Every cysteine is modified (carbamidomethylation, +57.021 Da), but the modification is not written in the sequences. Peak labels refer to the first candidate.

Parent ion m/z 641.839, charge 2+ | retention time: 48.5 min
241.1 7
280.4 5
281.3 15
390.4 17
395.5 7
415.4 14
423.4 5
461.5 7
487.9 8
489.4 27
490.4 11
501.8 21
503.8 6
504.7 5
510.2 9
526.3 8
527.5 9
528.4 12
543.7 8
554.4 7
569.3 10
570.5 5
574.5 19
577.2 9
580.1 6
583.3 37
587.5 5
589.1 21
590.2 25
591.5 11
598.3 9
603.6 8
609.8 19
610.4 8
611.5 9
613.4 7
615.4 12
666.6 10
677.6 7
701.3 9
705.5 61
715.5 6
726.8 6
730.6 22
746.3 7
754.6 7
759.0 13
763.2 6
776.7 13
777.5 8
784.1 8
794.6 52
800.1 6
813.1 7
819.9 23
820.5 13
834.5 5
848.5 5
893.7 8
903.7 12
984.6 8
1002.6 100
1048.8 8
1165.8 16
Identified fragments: y2 281.3, y6 666.6, y7 794.6, y8 893.7, b3 390.4, b4 489.4, b8 903.7, b9 1002.6, b10 1165.8, y5-H2O 591.5, b9-H2O 984.6, a4 461.5
Proposed peptide: LYLVQGTQVYV [0.99]
Elemental formula: C61H95N13O17 | Intensity explained: 32% | Bonds covered: 6 of 10 | Protein: Hemopexin (HPX, P02790) | Location: 318-328 | Cleavage: one end was not made by the enzyme

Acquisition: Sample organism: Homo sapiens. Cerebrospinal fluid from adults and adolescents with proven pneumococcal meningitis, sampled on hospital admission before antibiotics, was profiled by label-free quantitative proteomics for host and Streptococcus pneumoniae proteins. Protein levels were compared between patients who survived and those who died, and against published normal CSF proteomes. The sample: material: cerebrospinal fluid; clinical group: pneumococcal meningitis; time: hospital admission, before antibiotics. Enzyme: trypsin. Note that the data were acquired on LTQ Orbitrap with CID fragmentation. Fragments were measured at unit resolution, so match them within 0.5 m/z.